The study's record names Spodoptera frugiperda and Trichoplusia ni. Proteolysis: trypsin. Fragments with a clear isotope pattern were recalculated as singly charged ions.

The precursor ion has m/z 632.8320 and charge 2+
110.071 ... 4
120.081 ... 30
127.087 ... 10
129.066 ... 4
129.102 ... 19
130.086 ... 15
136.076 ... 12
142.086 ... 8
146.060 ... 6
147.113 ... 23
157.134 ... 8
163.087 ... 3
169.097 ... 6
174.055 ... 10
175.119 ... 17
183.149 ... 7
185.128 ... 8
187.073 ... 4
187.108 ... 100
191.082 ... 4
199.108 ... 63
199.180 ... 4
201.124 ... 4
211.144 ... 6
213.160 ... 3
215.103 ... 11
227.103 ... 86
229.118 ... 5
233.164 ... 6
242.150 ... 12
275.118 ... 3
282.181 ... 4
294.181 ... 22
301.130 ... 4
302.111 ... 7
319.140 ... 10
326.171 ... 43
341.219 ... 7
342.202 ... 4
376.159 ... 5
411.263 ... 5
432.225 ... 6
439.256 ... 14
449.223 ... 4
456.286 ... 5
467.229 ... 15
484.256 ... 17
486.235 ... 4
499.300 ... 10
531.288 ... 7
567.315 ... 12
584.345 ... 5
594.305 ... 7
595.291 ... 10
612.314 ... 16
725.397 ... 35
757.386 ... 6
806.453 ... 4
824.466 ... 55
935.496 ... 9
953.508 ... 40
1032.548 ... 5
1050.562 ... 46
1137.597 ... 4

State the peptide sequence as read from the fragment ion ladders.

For the precursor at m/z 632.8320 in charge state 2+, the neutral mass is 1263.649 Da.

The y ions, taken from the C-terminus, build up from water plus a proton (19.018):
y1 147.113: +128.095 = K
y2 294.181: +147.068 = F
y3 484.256: +190.075 = W(+3.99)
y4 612.314: +128.058 = Q
y5 725.397: +113.083 = L/I
y6 824.466: +99.069 = V
y7 953.508: +129.042 = E
y8 1050.562: +97.054 = P
From the end of the y ladder to the whole peptide (MH+): 214.09 = a mass that would fit D + V

That gives [214.09 Da]PEVLQW[Trp->Kynurenin]FK; these steps do not settle the rest. L stands for leucine or isoleucine, which have the same mass.

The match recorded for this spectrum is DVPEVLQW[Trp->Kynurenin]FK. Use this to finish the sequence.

The gap of 214.09 is DV, calculated 214.095.
The peptide's calculated mass is 1263.650 Da.

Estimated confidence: highly likely
Fragment assignments: F immonium = 120.081, y1-H2O = 129.102, y1-NH3 = 130.086, y1 = 147.113, a2 = 187.108, internal-PE-CO = 199.108, internal-EV-CO = 201.124, internal-VL = 213.160, b2 = 215.103, internal-PE = 227.103, internal-EV = 229.118, internal-LQ = 242.150, y2 = 294.181, internal-QW[Trp->Kynurenin] = 319.140, internal-VPE = 326.171, internal-VLQ = 341.219, internal-EVL = 342.202, internal-LQW[Trp->Kynurenin] = 432.225, internal-PEVL = 439.256, y3-NH3 = 467.229, y3 = 484.256, internal-PEVLQ = 567.315, y4-H2O = 594.305, y4-NH3 = 595.291, y4 = 612.314, y5 = 725.397, internal-PEVLQW[Trp->Kynurenin] = 757.386, y6 = 824.466, y7-H2O = 935.496, y7 = 953.508, y8-H2O = 1032.548, y8 = 1050.562